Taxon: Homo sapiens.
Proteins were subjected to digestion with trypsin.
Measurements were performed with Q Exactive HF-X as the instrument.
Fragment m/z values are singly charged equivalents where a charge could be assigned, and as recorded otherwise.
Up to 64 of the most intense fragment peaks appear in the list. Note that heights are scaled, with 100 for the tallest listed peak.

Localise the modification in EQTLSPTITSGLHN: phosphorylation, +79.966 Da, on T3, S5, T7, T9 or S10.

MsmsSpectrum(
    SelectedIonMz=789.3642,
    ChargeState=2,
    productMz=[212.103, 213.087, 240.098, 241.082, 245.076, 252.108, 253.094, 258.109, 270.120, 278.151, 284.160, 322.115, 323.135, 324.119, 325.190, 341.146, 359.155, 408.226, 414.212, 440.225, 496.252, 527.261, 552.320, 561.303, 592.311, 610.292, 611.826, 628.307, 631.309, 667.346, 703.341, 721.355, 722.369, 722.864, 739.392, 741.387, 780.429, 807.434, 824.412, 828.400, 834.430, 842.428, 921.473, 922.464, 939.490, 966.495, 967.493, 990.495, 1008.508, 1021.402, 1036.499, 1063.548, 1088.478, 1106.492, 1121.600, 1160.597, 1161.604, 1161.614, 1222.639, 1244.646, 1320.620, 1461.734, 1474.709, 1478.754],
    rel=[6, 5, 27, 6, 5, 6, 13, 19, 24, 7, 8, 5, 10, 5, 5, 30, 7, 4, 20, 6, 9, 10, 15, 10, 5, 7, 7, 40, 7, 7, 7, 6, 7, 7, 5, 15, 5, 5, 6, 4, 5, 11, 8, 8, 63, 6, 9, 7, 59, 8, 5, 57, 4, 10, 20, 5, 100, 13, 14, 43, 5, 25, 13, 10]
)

With the modification at S5, the peptide reads EQTLS[+79.9663]PTITSGLHN. Fits S5, not T3: b3 at 359.155 and y10 at 1106.492. Judged by y8 at 842.428 and y9 at 939.490, the fit is to S5 and not to T7. The ions y6 at 628.307, y7 at 741.387 and y9 at 939.490 fit S5 and not T9.

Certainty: very high
Annotated peaks:
939.490,y9
1008.508,y10-H3PO4
628.307,y6
341.146,b3-H2O
240.098,b2-H2O
270.120,y2
1121.600,y11-H3PO4
258.109,b2
741.387,y7
1222.639,y12-H3PO4
253.094,y2-NH3
842.428,y8
1106.492,y10
561.303,y11-H3PO4²⁺
527.261,y5
921.473,y9-H2O
922.464,y9-NH3
359.155,b3
610.292,y11²⁺
611.826,y12-H3PO4²⁺
241.082,b2-NH3
440.225,y4
252.108,y2-H2O
1320.620,y12
1088.478,y10-H2O